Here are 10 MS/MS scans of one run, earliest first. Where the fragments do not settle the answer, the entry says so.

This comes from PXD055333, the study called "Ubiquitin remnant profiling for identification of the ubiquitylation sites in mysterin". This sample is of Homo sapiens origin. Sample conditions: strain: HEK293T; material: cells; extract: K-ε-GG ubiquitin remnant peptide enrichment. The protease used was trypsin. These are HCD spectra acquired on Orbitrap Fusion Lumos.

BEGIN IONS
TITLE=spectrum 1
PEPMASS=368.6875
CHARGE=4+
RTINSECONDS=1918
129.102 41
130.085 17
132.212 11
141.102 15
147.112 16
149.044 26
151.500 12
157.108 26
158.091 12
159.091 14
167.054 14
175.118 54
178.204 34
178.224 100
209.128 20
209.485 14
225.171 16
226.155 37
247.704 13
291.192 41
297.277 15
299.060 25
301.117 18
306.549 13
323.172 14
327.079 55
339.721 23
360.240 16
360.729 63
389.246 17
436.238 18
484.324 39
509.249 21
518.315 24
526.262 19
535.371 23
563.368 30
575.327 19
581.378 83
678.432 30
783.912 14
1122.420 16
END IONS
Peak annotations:
147.112 y1
389.246 y2
575.327 y3
226.155 b2
526.262 b5
129.102 y1-H2O
130.085 y1-NH3
209.128 b2-NH3
323.172 b3-NH3
159.091 imm W
Potential peptides:
1. KPNEGADGQWK(gg)K, probability 90%
Intensity explained: 19%; Precursor neutral mass: 1470.721 Da

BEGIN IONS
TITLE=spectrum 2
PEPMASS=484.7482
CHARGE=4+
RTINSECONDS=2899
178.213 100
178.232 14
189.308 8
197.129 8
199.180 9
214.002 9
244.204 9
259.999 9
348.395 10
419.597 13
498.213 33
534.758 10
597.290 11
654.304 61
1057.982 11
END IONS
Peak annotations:
498.213 y3
597.290 y4
654.304 y5
Potential peptides:
1. K(gg)GSQTNLKDPVGVYC(cam)R, probability 30%
2. KGSQTNLK(gg)DPVGVYC(cam)R, probability 30%
3. something unlisted, probability 40%
The fragments leave the site open.
Precursor neutral mass: 1934.964 Da

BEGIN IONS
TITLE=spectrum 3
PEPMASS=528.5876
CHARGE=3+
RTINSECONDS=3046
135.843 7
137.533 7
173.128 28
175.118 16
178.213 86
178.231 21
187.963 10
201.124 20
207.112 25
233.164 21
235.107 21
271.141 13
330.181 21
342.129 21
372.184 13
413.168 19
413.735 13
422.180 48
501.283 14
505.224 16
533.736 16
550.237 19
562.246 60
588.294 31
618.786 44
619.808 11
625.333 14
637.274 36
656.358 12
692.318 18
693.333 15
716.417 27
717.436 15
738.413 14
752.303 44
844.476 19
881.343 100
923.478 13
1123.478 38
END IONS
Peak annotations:
175.118 y1
422.180 y3
550.237 y4
637.274 y5
752.303 y6
881.343 y7
1123.478 y8
562.246 y8^2
618.786 y9^2
692.318 y10^2
201.124 b2
330.181 b3-H2O
173.128 a2
207.112 internal-SF-CO
235.107 internal-SF
Potential peptides:
1. LSFLK(gg)EDSQSC(cam)R, probability 99%
Intensity explained: 55%; Precursor neutral mass: 1582.741 Da

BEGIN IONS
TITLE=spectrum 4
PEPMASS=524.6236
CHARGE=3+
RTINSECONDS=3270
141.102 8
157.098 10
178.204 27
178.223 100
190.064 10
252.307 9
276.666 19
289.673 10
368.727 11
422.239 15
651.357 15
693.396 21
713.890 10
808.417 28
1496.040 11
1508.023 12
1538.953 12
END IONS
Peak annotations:
422.239 y3
693.396 y6
808.417 y7
651.357 b5
Potential peptides:
1. HK(gg)TVALDGTLFQK, probability 90%
Intensity explained: 24%; Precursor neutral mass: 1570.849 Da

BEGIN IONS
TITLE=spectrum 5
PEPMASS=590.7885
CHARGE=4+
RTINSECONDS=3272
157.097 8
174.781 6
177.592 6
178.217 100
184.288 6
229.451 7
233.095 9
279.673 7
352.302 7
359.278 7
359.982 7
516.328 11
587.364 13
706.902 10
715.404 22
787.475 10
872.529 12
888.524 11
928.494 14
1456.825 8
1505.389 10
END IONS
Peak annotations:
516.328 y3
587.364 y4
787.475 y6
888.524 y7
715.404 y12^2
928.494 y16^2
706.902 y12-NH3^2
233.095 a2
Potential peptides:
1. MEEDPDDVPHGHITSLAVK(gg)R, probability 90%
Intensity explained: 34%; Precursor neutral mass: 2359.125 Da

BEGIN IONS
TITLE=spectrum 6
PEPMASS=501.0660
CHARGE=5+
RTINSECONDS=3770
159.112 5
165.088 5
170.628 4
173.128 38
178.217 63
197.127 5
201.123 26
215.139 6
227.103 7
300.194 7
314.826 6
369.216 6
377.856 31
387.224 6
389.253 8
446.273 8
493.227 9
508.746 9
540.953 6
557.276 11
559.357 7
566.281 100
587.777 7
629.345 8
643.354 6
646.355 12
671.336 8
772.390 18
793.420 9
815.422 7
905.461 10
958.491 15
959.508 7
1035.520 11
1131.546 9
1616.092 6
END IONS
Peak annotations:
905.461 y7
1131.546 y9
566.281 y9^2
377.856 y9^3
772.390 y13^2
201.123 b2
300.194 b3
387.224 b4
629.345 b11^2
508.746 y8-H2O^2
557.276 y9-H2O^2
369.216 b4-H2O
173.128 a2
227.103 internal-PE
Potential peptides:
1. SLVSVTK(gg)EGLELPEDEEEKKK, probability 90%
Intensity explained: 57%; Precursor neutral mass: 2500.294 Da

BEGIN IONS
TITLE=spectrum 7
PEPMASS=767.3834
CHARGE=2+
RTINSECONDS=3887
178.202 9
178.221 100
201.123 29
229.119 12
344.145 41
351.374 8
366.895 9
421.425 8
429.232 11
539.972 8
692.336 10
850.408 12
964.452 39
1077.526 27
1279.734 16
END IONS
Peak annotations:
692.336 y5
850.408 y7
964.452 y8
1077.526 y9
229.119 b2
344.145 b3
201.123 a2
Potential peptides:
1. DIDILNSAGK(gg)MDK, probability 90%
2. DIDILNSAGKMDK(gg), probability 5%
The fragments leave the site open.
Intensity explained: 50%; Precursor neutral mass: 1532.752 Da

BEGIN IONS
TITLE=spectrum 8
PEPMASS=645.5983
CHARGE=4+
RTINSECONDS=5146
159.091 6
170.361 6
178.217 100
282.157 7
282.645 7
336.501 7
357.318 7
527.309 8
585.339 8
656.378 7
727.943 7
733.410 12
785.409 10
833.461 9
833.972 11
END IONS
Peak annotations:
733.410 y11^2
833.461 y13^2
585.339 b5
656.378 b6
785.409 b7
Potential peptides:
1. RSEVLAEESIVC(cam)LQK(gg)ALNHLR, probability 90%
Intensity explained: 22%; Precursor neutral mass: 2578.364 Da

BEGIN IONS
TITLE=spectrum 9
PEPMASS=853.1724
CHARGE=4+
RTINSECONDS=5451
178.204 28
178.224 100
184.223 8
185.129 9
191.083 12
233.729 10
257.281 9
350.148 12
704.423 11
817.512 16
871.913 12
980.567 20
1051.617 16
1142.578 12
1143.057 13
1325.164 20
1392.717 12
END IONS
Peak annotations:
704.423 y5
817.512 y6
980.567 y7
1051.617 y8
350.148 b2
Potential peptides:
1. YWGEIISQQYNFDRDNTEVAYLK(gg)TLTK, probability 60%
2. something unlisted, probability 40%
Precursor neutral mass: 3408.660 Da

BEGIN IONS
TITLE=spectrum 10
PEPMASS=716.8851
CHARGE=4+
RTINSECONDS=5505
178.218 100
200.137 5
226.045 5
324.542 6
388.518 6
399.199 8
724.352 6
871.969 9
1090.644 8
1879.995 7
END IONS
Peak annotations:
1090.644 y8
Potential peptides:
1. LGVNNNQGVNIFNYQVATK(gg)QLLFR, probability 60%
2. something unlisted, probability 40%
Precursor neutral mass: 2863.511 Da